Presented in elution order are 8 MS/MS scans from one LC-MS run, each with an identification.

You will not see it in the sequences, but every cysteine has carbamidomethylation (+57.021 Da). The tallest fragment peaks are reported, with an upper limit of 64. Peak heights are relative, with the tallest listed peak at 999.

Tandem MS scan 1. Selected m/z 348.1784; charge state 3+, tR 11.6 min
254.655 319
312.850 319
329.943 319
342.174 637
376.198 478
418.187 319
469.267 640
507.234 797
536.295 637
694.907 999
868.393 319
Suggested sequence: ERLHMSNR
How sure: 0.90
Alternative assignments: none close
Formula: C41H71N17O13S
Theoretical neutral mass: 1041.5138 Da
Assigned peaks:
* 507.234 = y4
* 342.174 = p-H2O^3+
* 536.295 = b4
* 376.198 = y3
* 868.393 = b7

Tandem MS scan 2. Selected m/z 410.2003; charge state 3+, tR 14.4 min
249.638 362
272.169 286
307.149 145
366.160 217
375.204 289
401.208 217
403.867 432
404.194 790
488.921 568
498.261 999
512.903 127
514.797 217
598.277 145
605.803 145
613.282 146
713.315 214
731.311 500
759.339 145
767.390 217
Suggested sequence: RCTPTDPEPR
How sure: 0.90
Alternative assignments: none close
Formula: C49H81N17O18S
Theoretical neutral mass: 1227.5666 Da
Assigned peaks:
* 498.261 = y4
* 404.194 = p-H2O^3+
* 731.311 = b6
* 249.638 = y4^2+
* 272.169 = y2
* 366.160 = b6^2+
* 401.208 = y3
* 713.315 = b6-H2O
* 613.282 = y5
* 307.149 = y5^2+
* 598.277 = b5-H2O

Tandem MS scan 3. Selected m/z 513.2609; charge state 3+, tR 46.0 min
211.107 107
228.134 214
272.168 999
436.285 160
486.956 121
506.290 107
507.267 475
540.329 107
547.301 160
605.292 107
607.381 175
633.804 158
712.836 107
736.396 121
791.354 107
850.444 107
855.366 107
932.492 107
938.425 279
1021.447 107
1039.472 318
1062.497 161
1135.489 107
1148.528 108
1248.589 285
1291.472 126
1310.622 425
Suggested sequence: LNTFGDDIFKDPR
How sure: 0.90
Alternative assignments: none close
Formula: C69H104N18O22
Theoretical neutral mass: 1536.7573 Da
Assigned peaks:
* 272.168 = y2
* 1310.622 = y11
* 228.134 = b2
* 633.804 = b11^2+
* 211.107 = b2-NH3
* 605.292 = y10^2+
* 712.836 = y12^2+

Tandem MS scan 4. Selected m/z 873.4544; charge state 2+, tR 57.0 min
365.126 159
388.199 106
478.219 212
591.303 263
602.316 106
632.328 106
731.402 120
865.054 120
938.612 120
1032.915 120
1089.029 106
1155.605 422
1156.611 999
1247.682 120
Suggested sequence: GFCLIPQQSINEAIR
How sure: 0.90
Alternative assignments: none close
Formula: C76H124N22O23S
Theoretical neutral mass: 1744.8930 Da
Assigned peaks:
* 1155.605 = y10
* 591.303 = b5
* 478.219 = b4
* 365.126 = b3
* 602.316 = y5

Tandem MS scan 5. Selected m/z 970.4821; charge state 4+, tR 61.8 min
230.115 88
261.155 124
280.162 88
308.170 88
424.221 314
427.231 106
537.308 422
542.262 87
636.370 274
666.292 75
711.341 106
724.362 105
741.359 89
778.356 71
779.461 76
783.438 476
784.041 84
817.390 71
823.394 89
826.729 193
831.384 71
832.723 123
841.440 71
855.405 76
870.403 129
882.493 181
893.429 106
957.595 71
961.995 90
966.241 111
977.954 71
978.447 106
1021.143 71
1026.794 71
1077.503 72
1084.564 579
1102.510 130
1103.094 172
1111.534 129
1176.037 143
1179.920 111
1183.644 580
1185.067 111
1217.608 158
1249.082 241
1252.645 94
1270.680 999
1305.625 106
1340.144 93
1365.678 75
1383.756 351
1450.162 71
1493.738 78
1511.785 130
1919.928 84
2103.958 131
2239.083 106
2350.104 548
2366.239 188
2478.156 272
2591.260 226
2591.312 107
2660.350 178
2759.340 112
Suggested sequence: QTITFQECAHDDARPALPSTQQLSVDSVFVLYNK
How sure: 0.90
Alternative assignments: none close
Formula: C170H264N46O56S
Theoretical neutral mass: 3877.8945 Da
Assigned peaks:
* 1270.680 = y11
* 1183.644 = y10
* 1084.564 = y9
* 2350.104 = b21-H2O
* 783.438 = y6
* 537.308 = y4
* 1383.756 = y12
* 424.221 = y3
* 636.370 = y5
* 2478.156 = b22-H2O
* 2591.260 = b23-H2O
* 882.493 = y7
* 1176.037 = b21-NH3^2+
* 1511.785 = y13
* 870.403 = b23^3+
* 1111.534 = b20-H2O^2+
* 261.155 = y2
* 832.723 = b22^3+
* 966.241 = p-NH3^4+
* 1252.645 = y11-H2O
* 1340.144 = b24-NH3^2+
* 230.115 = b2
* 666.292 = b11^2+
* 831.384 = b7-NH3
* 977.954 = b17^2+

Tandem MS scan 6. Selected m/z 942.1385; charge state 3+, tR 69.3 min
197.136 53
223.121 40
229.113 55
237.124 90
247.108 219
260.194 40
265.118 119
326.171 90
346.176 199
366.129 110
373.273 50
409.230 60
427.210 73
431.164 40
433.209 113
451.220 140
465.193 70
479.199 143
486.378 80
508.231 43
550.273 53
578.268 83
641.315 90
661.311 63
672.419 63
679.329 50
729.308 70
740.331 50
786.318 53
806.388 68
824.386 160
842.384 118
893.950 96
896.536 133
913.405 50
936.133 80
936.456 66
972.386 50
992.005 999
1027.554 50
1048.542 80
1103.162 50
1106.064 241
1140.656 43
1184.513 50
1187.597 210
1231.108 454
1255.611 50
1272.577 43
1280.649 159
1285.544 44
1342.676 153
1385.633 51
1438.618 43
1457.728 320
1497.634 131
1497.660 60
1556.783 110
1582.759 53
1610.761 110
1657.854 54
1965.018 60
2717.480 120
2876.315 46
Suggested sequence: YTVSYDIPVETVDSDLMSHADIIIK
How sure: 0.99
Alternative assignments: none close
Formula: C126H198N28O43S
Theoretical neutral mass: 2823.3888 Da
Assigned peaks:
* 992.005 = y18^2+
* 1231.108 = y22^2+
* 1457.728 = y13
* 1106.064 = y20^2+
* 247.108 = b2-H2O
* 1187.597 = y21^2+
* 346.176 = b3-H2O
* 824.386 = b7-H2O
* 1280.649 = y23^2+
* 451.220 = b4
* 896.536 = y8
* 265.118 = b2
* 842.384 = b7
* 433.209 = b4-H2O
* 366.129 = internal-SYD
* 1556.783 = y14
* 893.950 = y16^2+
* 641.315 = internal-PVETVD
* 237.124 = a2
* 326.171 = internal-DIP
* 936.133 = p-H2O^3+
* 1048.542 = y19^2+
* 729.308 = b6
* 936.456 = p-NH3^3+
* 672.419 = y6
* 1965.018 = y18-H2O
* 1657.854 = y15
* 1027.554 = y9
* 1140.656 = y10
* 260.194 = y2

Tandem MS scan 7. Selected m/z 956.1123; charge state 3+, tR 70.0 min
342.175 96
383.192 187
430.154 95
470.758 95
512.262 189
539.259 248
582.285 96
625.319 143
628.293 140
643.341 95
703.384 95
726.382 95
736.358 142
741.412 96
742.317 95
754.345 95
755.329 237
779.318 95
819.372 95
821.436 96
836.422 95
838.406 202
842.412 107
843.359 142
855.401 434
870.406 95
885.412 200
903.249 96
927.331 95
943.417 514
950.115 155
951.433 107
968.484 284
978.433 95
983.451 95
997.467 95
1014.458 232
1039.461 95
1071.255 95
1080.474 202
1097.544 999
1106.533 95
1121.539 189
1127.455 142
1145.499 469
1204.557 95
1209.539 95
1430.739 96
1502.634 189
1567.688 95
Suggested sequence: NPQECLLLEPGLDEIMATSTDYNSR
How sure: 0.90
Alternative assignments: none close
Formula: C120H192N32O45S2
Theoretical neutral mass: 2865.3161 Da
Assigned peaks:
* 1097.544 = b9
* 943.417 = y8
* 1145.499 = y10
* 855.401 = b7
* 968.484 = b8
* 539.259 = y4
* 755.329 = y6
* 1014.458 = y9
* 885.412 = y16^2+
* 1502.634 = y13
* 383.192 = internal-PGLD
* 950.115 = p-H2O^3+
* 625.319 = internal-PGLDEI
* 742.317 = b6
* 997.467 = y18-H2O^2+

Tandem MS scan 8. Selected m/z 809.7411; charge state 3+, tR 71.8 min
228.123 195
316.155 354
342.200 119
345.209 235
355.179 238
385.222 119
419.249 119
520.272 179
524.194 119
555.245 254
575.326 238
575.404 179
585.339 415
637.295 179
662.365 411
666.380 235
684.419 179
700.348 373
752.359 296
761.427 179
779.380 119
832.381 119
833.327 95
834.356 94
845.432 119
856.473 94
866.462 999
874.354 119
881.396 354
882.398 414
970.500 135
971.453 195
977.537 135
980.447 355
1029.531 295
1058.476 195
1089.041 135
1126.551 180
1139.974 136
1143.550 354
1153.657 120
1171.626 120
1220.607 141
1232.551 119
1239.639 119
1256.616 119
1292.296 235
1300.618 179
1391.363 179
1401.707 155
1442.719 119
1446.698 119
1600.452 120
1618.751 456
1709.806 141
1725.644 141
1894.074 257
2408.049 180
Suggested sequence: TVDIGVVTAEDALNYGFSGVMLR
How sure: 0.90
Alternative assignments: none close
Formula: C107H171N27O35S
Theoretical neutral mass: 2426.2152 Da
Assigned peaks:
* 866.462 = y8
* 585.339 = b6
* 662.365 = y6
* 316.155 = b3
* 1143.550 = y10
* 1029.531 = y9
* 575.326 = y5
* 666.380 = b7-H2O
* 1126.551 = y10-NH3
* 419.249 = y3
* 1239.639 = y11-NH3
* 1442.719 = y13
* 856.473 = b9

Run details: Material from Mus musculus was analysed. Brain capillary fractions isolated from single mouse brains and whole brain lysates; trypsin digestion with phase transfer surfactant; nanoLC on TripleTOF, information-dependent acquisition (IDA) and DIA/SWATH for quantification. Experimental condition: time: adult. The enzyme used for digestion was trypsin. The mass spectrometer used for acquisition was TripleTOF 5600.